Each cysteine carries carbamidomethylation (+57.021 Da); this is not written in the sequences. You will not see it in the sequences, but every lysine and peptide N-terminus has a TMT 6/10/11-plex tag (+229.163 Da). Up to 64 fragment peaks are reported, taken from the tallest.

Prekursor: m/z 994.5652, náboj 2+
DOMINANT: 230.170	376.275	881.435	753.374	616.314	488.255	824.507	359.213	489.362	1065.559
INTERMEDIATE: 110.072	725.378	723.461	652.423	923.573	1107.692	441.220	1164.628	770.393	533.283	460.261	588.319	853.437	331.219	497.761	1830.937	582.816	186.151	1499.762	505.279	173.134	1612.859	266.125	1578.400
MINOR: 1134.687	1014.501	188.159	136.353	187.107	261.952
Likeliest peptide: EEQHQLAVTAYLK (99%)
Theoretical neutral mass: 1987.1144 Da | Error: +0.7 ppm | Bonds covered: 12 of 12 | Protein match: Eukaryotic translation initiation factor 3 subunit A (EIF3A, Q14152) | Protein positions: 547-559 | Measured neutral mass: 1987.116 Da
Assigned peaks:
  110.072 immonium H
  230.170 whole tag
  266.125 internal QH
  331.219 a1+
  359.213 b1+
  376.275 y1+
  460.261 a2+
  488.255 b2+
  489.362 y2+
  497.761 b6++
  533.283 b7++
  582.816 b8++
  588.319 a3+
  616.314 b3+
  652.423 y3+
  723.461 y4+
  725.378 a4+
  753.374 b4+
  824.507 y5+
  853.437 a5+
  881.435 b5+
  923.573 y6+
  1065.559 b7+
  1107.692 y8+
  1164.628 b8+
  1499.762 b11+
  1612.859 b12+

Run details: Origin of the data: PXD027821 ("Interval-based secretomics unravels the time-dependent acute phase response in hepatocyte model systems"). This one is from Homo sapiens. Sample conditions: material: secretome (cell culture supernatant). The sample was digested using trypsin. MS/MS acquired on Q Exactive.